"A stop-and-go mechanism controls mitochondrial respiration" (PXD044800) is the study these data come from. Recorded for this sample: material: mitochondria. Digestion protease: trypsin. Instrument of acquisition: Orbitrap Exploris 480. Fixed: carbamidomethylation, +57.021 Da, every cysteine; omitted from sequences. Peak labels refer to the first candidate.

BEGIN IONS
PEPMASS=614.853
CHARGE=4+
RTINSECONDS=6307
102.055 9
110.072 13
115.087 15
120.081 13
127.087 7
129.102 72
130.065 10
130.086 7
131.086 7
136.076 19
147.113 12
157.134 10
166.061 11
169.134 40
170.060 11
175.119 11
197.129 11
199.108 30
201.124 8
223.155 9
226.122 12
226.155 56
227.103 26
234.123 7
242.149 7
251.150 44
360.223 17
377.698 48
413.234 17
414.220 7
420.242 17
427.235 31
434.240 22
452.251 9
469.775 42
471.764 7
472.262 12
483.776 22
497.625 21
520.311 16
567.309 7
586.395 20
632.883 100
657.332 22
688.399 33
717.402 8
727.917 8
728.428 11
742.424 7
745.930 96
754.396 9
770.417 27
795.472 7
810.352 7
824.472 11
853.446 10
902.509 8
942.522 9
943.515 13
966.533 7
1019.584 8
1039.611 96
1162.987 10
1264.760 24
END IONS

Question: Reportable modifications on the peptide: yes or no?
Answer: No modifications to list.

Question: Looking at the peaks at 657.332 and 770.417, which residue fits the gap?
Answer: The gap equals 113.085 and corresponds to leucine or isoleucine (L/I), which has a residue mass of 113.084.

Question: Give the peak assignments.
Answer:
- 147.113: y1 +K
- 360.223: y3 +NV
- 586.395: y5 +LI
- 1039.611: y9
- 520.311: y9 2+
- 1264.760: y11 +PK
- 632.883: y11 2+
- 745.930: y13 2+ +PE
- 497.625: y13 3+
- 795.472: y14 2+ +V
- 251.150: b2 +LH
- 414.220: b3 +Y
- 657.332: b5 +KD
- 770.417: b6 +I
- 434.240: b7 2+ +P
- 966.533: b8 +V
- 483.776: b8 2+
- 129.102: y1-H2O
- 130.086: y1-NH3
- 688.399: y12-H2O 2+
- 223.155: a2
- 742.424: a6
- 169.134: internal PV-CO
- 197.129: internal PV
- 199.108: internal PE-CO
- 226.155: internal PK
- 227.103: internal PE
- 452.251: internal PEPK
- 567.309: internal PNEIL
- 102.055: immonium E
- 110.072: immonium H
- 136.076: immonium Y

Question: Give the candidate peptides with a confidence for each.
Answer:
1. LHYKDIPVPEPKPNEILINVK	99%

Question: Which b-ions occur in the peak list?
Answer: b2, b3, b5, b6, b7 and b8.

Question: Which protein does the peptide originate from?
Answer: Alcohol dehydrogenase 3, mitochondrial (ADH3, P07246), residues 46 to 66.